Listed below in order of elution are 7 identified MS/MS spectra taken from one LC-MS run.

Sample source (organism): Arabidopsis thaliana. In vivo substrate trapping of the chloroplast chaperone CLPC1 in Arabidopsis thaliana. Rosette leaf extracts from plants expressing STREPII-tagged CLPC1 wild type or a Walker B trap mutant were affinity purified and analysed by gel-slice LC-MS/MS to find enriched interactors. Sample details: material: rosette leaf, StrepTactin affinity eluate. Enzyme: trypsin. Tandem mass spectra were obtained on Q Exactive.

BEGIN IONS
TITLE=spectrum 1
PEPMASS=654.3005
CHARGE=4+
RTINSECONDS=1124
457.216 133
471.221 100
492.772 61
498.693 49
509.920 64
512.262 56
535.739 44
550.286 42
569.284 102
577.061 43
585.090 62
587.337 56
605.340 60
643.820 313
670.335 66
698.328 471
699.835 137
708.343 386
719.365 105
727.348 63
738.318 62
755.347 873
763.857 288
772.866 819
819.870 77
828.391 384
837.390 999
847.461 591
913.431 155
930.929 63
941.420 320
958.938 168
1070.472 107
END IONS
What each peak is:
471.221,b10++
512.262,b6
535.739,b11++
569.284,b7
587.337,y4
643.820,y10++
698.328,b8
699.835,y11-NH3++
708.343,y11++
727.348,a9
738.318,b9-NH3
755.347,b9
763.857,y12-H2O++
772.866,y12++
828.391,y13-H2O++
837.390,y13++
847.461,y6
913.431,a10
941.420,b10
958.938,y15++
1070.472,b11
Ranked matches:
1) RPGGGSGEGWEEESTNHPYHFRK | 90%
Modified residues: none; Monoisotopic mass: 2613.1745 Da

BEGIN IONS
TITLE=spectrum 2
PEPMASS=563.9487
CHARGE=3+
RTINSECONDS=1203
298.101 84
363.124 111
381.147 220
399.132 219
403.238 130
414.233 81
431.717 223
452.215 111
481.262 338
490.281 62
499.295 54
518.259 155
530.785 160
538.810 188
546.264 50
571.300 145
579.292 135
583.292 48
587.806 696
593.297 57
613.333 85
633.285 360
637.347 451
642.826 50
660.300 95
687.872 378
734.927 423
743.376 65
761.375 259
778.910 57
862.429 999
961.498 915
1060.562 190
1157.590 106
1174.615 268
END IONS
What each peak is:
298.101,b3-H2O
414.233,internal TVNV
431.717,y7++
518.259,y4
530.785,y9++
579.292,y10-NH3++
587.806,y10++
633.285,y5
637.347,y11++
687.872,y12++
743.376,y6-H2O
761.375,y6
862.429,y7
961.498,y8
1060.562,y9
1157.590,y10-NH3
1174.615,y10
Ranked matches:
1) EGETVNVVTKDDVER | 99%
Modified residues: none; Monoisotopic mass: 1688.8217 Da

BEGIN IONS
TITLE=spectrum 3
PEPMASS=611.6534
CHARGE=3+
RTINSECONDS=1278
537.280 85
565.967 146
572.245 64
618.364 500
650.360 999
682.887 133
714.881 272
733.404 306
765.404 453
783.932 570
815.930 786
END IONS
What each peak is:
537.280,y5
650.360,y6
682.887,y13-CH4SO++
714.881,y13++
733.404,y14-CH4SO++
765.404,y14++
783.932,y15-CH4SO++
815.930,y15++
Ranked matches:
1) TTTTEPERPGLIGSVM[Oxidation]K | 90%
Modified residues: oxidation on M16; Monoisotopic mass: 1831.9350 Da

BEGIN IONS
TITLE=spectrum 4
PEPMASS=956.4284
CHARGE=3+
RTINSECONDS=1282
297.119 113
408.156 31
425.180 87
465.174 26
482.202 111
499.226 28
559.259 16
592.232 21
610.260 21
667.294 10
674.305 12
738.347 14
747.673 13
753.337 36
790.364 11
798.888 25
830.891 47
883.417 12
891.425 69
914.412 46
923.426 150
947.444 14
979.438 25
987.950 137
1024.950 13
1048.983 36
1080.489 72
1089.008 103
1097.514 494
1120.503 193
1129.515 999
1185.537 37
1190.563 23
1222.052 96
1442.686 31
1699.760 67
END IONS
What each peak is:
297.119,b3
408.156,b4-NH3
425.180,b4
465.174,b5-NH3
482.202,b5
610.260,b6
674.305,y5
738.347,y12++
798.888,y14-CH4SO++
830.891,y14++
891.425,y16-CH4SO++
914.412,y16-H2O++
923.426,y16++
979.438,y17-NH3++
987.950,y17++
1097.514,y19-CH4SO++
1120.503,y19-H2O++
1129.515,y19++
1222.052,y21++
Ranked matches:
1) [Gln->pyro-Glu]-QGQQGQPWEGQGQQGQQGFRDM[Oxidation]HQK | 90%
Modified residues: cyclisation to pyroglutamate on the N-terminus and oxidation on M22; Monoisotopic mass: 2866.2590 Da

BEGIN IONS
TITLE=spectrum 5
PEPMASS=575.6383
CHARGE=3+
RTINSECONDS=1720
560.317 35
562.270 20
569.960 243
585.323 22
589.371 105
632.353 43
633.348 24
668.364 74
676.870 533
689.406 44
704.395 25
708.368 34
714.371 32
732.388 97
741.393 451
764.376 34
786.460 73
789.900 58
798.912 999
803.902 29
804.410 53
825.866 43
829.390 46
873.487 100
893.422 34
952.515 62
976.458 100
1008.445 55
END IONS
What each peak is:
569.960,p-NH3+++
589.371,y5
668.364,y11-NH3++
676.870,y11++
704.395,y6
732.388,y12-H2O++
741.393,y12++
764.376,internal PFRFTD
789.900,y13-H2O++
798.912,y13++
952.515,y8
Ranked matches:
1) KDEPFRFTDTSLIR | 90%
Modified residues: none; Monoisotopic mass: 1723.8893 Da

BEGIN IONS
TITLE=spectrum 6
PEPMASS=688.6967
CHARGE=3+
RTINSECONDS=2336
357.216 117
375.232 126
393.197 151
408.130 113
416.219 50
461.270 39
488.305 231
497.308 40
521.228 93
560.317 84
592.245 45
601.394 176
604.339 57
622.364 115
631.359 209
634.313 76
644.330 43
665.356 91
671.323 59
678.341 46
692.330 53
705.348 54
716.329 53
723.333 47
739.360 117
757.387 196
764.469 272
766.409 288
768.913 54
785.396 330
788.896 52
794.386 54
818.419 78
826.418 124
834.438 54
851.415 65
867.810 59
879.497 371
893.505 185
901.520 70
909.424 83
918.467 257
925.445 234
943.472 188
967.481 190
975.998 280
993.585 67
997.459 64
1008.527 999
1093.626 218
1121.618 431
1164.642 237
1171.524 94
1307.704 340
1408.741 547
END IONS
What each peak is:
357.216,y3-H2O
416.219,internal ADKT
488.305,y4
521.228,internal IDEY
601.394,y5
723.333,b12-H2O++
739.360,b7-H2O
757.387,b7
764.469,y6
768.913,y12++
788.896,b13++
826.418,y13++
893.505,y7
925.445,b8-H2O
943.472,b8
967.481,y16-NH3++
975.998,y16++
1008.527,y8
1121.618,y9
1307.704,y10
1408.741,y11
Ranked matches:
1) LNNADKTWIDEYLLEVK | 99%
Modified residues: none; Monoisotopic mass: 2063.0575 Da

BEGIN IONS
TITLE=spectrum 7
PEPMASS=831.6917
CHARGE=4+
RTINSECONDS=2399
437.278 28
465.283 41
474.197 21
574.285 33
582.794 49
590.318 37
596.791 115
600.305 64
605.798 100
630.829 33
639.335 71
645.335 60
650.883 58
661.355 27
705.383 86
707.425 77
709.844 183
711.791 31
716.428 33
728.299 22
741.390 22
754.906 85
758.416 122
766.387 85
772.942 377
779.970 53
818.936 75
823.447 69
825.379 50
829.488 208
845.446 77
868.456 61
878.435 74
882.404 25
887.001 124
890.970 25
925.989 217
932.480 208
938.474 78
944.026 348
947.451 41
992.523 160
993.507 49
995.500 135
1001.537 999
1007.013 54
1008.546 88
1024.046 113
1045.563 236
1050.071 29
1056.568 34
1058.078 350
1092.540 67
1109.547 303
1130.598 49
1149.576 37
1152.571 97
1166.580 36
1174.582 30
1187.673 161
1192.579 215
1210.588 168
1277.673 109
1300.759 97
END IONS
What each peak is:
600.305,b11++
630.829,y13-NH3++
639.335,y13++
705.383,b13++
716.428,y8
754.906,b14++
818.936,b15++
925.989,b17++
1024.046,b19++
1130.598,y12
1277.673,y13
Ranked matches:
1) KDQSPGTRSEIPIVQVDPVFEGLDGGVGSLVK | 90%
Modified residues: none; Monoisotopic mass: 3322.7409 Da
Likely co-fragmented peptide: IITHPNFNGNTLDNDIM[Oxidation]LIKLSSPATLNSR (4+, m/z 832.18): b4 465.283, y7 758.416, b7 823.447, y8 845.446, y9 932.480, y10 1045.563